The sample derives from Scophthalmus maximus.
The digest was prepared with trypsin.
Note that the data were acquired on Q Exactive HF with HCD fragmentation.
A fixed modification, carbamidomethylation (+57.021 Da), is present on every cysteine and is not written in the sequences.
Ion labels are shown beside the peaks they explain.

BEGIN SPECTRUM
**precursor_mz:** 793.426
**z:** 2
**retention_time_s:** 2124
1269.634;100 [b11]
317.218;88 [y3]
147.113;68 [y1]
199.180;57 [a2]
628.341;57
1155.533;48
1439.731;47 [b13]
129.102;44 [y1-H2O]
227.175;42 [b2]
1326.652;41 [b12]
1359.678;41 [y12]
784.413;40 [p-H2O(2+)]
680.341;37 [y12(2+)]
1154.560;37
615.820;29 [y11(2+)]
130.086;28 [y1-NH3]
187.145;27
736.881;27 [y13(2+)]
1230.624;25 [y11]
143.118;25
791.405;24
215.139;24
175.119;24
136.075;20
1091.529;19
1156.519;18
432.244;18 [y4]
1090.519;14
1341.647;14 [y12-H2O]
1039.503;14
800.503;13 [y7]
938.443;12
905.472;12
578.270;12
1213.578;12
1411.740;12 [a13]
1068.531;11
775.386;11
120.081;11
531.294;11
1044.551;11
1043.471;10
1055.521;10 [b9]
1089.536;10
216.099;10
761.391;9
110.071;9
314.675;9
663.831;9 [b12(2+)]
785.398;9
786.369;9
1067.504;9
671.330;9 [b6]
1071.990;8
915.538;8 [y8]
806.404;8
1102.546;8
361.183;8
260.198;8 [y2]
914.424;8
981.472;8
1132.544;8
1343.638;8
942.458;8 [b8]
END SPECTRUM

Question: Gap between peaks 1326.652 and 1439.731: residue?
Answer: The spacing of 113.079 matches leucine or isoleucine (L/I), whose residue mass is 113.084.

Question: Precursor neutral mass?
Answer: Neutral mass = 2 × (m/z − 1.00728) = 1584.837 Da.

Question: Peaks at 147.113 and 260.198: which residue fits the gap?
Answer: Between the peaks lies a gap of 113.085, matching leucine or isoleucine (L/I), for which the residue mass is 113.084.

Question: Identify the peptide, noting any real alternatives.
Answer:
- LLEGEEDRLVN(deam)GIK | confident, 99%

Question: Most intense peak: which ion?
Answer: That's b11 at m/z 1269.634, in other words the first 11 residues (LLEGEEDRLVN), charge 1+.

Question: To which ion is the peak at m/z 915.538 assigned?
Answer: The signal at m/z 915.538 is annotated y8: the last 8 residues (DRLVNGIK), charge 1+.

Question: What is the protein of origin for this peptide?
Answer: Keratin 8 (LOC118316376, A0A8D2ZVV4), residues 521 to 534 (shared; other genes: 1).

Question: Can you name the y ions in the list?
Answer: y1, y2, y3, y4, y7, y8, y11, y12 and y13.